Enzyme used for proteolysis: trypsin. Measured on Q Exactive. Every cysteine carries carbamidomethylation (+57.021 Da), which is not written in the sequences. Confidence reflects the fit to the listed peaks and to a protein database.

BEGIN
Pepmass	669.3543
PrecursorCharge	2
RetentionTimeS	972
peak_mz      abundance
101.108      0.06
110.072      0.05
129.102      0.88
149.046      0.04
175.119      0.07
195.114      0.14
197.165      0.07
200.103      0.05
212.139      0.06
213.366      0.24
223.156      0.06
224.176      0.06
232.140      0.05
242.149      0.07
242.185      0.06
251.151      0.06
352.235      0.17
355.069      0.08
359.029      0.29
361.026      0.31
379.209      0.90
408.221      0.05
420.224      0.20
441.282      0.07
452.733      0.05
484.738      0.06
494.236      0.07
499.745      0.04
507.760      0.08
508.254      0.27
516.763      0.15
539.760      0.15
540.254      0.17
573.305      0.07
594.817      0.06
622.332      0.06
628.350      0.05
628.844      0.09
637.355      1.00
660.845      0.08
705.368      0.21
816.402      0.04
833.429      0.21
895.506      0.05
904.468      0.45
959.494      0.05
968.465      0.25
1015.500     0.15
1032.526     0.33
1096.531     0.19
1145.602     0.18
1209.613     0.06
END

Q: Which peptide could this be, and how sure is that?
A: KLQAQM(ox)KDFGR
Estimated confidence: 99%

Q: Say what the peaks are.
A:
- 637.355: p-CH4SO²⁺
- 379.209: y3
- 904.468: y8-CH4SO
- 1032.526: y9-CH4SO
- 968.465: y8
- 705.368: y6-CH4SO
- 833.429: y7-CH4SO
- 1096.531: y9
- 1145.602: y10-CH4SO
- 540.254: y9-NH3²⁺
- 352.235: b3-H2O
- 539.760: y9-H2O²⁺
- 660.845: p-NH3²⁺
- 494.236: y4
- 441.282: b4
- 175.119: y1
- 242.185: b2
- 622.332: y5
- 101.108: a1
- 1209.613: y10
- 484.738: y8²⁺
- 224.176: b2-H2O
- 895.506: b8-CH4SO
- 452.733: y8-CH4SO²⁺
- 232.140: y2
- 959.494: b8

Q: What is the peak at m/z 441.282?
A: That's b4 at m/z 441.282, in other words the first 4 residues (KLQA), charge 1+.

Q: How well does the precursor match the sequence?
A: The calculated m/z equals 669.3534; accordingly, the error equals +1.4 ppm.